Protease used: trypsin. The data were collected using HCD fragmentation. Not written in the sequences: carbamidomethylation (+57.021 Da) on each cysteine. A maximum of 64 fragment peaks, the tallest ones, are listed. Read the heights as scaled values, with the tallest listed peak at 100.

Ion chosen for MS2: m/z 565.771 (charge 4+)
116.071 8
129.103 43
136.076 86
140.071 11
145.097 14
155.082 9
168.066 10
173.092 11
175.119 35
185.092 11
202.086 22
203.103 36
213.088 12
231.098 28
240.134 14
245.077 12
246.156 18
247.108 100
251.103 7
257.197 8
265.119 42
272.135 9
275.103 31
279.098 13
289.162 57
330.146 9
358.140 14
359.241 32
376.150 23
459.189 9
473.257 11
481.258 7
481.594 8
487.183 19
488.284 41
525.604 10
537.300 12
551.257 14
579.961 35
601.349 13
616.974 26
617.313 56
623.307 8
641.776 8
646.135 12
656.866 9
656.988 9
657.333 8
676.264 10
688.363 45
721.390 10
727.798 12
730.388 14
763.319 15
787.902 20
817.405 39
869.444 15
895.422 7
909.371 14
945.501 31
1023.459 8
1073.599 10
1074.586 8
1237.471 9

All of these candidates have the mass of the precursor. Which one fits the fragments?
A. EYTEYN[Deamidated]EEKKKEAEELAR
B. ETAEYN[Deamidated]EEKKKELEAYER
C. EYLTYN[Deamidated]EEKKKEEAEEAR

Choose A, EYTEYN[Deamidated]EEKKKEAEELAR. Matches (b and y ions) = 16 for A, 2 for B and 2 for C.

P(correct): 99%
Fragment ions: 136.076 = Imm-Y; 175.119 = y1; 203.103 = int(TE-28); 213.088 = int(TE-18); 231.098 = int(TE); 245.077 = int(N[Deamidated]E); 246.156 = y2; 251.103 = int(YN[Deamidated]-28); 257.197 = int(KK); 265.119 = a2; 275.103 = b2-18; 279.098 = int(YN[Deamidated]); 359.241 = y3; 376.150 = b3-18; 473.257 = y8(2+); 488.284 = y4; 525.604 = y13(3+); 537.300 = y9(2+); 579.961 = y14(3+); 601.349 = y10(2+); 656.866 = y11-18(2+); 688.363 = y6; 721.390 = y12-18(2+); 730.388 = y12(2+); 787.902 = y13(2+); 817.405 = y7; 869.444 = y14(2+); 945.501 = y8; 1073.599 = y9